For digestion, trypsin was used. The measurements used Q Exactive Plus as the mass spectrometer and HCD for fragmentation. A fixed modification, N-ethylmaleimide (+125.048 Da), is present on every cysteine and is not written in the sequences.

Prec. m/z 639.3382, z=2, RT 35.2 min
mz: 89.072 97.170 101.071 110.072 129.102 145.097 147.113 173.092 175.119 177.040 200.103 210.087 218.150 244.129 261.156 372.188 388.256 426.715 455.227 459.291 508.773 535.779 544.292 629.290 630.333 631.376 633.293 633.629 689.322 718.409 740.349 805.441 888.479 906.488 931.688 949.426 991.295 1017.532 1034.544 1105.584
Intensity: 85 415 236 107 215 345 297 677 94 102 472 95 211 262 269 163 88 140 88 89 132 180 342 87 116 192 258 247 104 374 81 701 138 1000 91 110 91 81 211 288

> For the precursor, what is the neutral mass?
The neutral mass is 1276.662 Da, from (m/z − 1.00728) × 2.

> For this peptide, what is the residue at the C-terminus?
Lysine, i.e. K.

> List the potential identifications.
TAAQTSSTAAAVAK (99%)

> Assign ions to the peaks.
147.113  y1
218.150  y2
388.256  y4
459.291  y5
631.376  y7
718.409  y8
805.441  y9
906.488  y10
1034.544  y11
1105.584  y12
173.092  b2
244.129  b3
372.188  b4
129.102  y1-H2O
888.479  y10-H2O
508.773  y11-H2O(2+)
544.292  y12-H2O(2+)
455.227  b5-H2O
629.290  b7-H2O
145.097  a2
630.333  prec-H2O(2+)
200.103  internal AQ
101.071  imm Q

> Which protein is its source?
Jumonji, AT rich interactive domain protein 2 (Jarid2, Q9VT00), residues 1700 to 1713.

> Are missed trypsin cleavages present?
Zero missed sites.

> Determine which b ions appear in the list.
b2, b3 and b4.

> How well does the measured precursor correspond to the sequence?
-0.3 ppm, based on a calculated m/z of 639.3384.